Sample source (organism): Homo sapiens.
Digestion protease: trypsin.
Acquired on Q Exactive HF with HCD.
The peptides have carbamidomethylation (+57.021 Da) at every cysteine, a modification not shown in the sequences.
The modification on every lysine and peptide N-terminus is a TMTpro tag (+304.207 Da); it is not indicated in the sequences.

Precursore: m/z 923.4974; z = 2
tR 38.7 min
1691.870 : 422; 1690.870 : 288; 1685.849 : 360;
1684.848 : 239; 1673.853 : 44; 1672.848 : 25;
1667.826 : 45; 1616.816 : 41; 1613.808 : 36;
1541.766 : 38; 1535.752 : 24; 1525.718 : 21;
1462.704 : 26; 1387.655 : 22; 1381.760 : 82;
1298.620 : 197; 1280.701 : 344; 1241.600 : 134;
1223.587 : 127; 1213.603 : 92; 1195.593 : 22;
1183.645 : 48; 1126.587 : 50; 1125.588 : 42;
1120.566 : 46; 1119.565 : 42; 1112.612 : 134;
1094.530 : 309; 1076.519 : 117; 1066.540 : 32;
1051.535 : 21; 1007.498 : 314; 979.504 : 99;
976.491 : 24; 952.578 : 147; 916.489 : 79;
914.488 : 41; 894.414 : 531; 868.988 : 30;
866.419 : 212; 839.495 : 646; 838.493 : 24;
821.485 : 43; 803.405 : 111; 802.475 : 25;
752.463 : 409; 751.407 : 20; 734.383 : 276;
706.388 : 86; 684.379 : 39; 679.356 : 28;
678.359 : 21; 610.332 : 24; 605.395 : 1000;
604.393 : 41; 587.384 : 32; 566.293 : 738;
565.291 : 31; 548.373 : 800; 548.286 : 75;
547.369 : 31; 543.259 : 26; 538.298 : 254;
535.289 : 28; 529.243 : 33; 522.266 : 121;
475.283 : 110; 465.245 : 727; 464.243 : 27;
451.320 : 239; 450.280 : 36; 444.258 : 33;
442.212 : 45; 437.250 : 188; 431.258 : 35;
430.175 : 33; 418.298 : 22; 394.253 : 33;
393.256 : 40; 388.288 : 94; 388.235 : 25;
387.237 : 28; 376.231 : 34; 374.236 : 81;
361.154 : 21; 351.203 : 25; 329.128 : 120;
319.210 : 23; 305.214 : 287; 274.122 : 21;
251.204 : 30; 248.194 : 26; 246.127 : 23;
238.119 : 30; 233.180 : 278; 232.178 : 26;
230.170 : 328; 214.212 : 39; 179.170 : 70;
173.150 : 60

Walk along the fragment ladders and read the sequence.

The precursor at m/z 923.4974 with charge 2+ has a neutral mass of 1844.980 Da.

y ions: C-terminus first, starting mass water plus a proton (19.018):
y1 451.320: +432.302 = K(+304.21)
y2 548.373: +97.053 = P
y3 605.395: +57.022 = G
y4 752.463: +147.068 = F
y5 839.495: +87.032 = S
y6 952.578: +113.083 = L/I
y7 1112.612: +160.034 = C(+57.02)
y8 1183.645: +71.033 = A
y9 1280.701: +97.056 = P
y10 1381.760: +101.059 = T
The gap from the last y ion to the whole peptide (MH+) is 464.23, which corresponds to C(+57.02) with the terminal +304.21

Take a proton (1.007) as the start and read the b series from the N-terminus:
b1 465.245: +464.238 = C(+57.02) with the terminal +304.21
b2 566.293: +101.048 = T
b4 734.383: +168.090 = a gap that fits A + P (order open)
b5 894.414: +160.031 = C(+57.02)
b6 1007.498: +113.084 = L/I
b7 1094.530: +87.032 = S
b8 1241.600: +147.070 = F
b9 1298.620: +57.020 = G
Delta mass, final b ion to full peptide (MH+ minus water): 529.36 = a gap that fits K(+304.21) + P (order open)

The sequence assigned to this spectrum is CTPACISFGPK, and its computed mass is 1844.977 Da. Caveat: nothing in these steps tells L from I.

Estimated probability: 99%
Fragment matches:
451.32	y1
548.37	y2
605.40	y3
752.46	y4
839.50	y5
952.58	y6
1112.61	y7
1183.65	y8
1280.70	y9
1381.76	y10
465.25	b1
566.29	b2
734.38	b4
894.41	b5
1007.50	b6
1094.53	b7
1241.60	b8
1298.62	b9
587.38	y3-H2O
821.49	y5-H2O
548.29	b2-H2O
1076.52	b7-H2O
1223.59	b8-H2O
437.25	a1
538.30	a2
706.39	a4
866.42	a5
979.50	a6
1066.54	a7
1213.60	a8
914.49	parent-H2O 2+
246.13	internal CI-CO
274.12	internal CI
329.13	internal PAC
361.15	internal CIS
430.18	internal TPAC
442.21	internal PACI
529.24	internal PACIS
305.21	whole tag